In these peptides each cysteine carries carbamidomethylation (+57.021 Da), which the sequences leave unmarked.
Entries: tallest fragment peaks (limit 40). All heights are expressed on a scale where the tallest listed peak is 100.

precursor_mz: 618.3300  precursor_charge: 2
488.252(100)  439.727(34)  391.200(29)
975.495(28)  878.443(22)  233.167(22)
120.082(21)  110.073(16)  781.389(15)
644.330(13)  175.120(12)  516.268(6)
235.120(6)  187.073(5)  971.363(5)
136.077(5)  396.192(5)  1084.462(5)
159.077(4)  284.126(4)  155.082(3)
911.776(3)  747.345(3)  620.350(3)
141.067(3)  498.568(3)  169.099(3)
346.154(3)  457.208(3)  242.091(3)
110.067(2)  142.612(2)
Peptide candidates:
* FLPPHQGFHR (99%)
Modifications: none
Formula: C59H82N18O12
Monoisotopic mass: 1234.6360 Da
Mass error: +7.7 ppm
Explained intensity: 83%
Precursor neutral mass: 1234.645 Da
Stretches of unproven order: F1-L2, G7-H9
Annotation:
488.252: y8++
439.727: y7++
391.200: y6++
975.495: y8
878.443: y7
233.167: a2
120.082: imm(F)
110.073: imm(H)
781.389: y6
644.330: y5
175.120: y1
516.268: y4
235.120: internal-PH

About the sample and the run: Species: Homo sapiens. Fragmentation by HCD.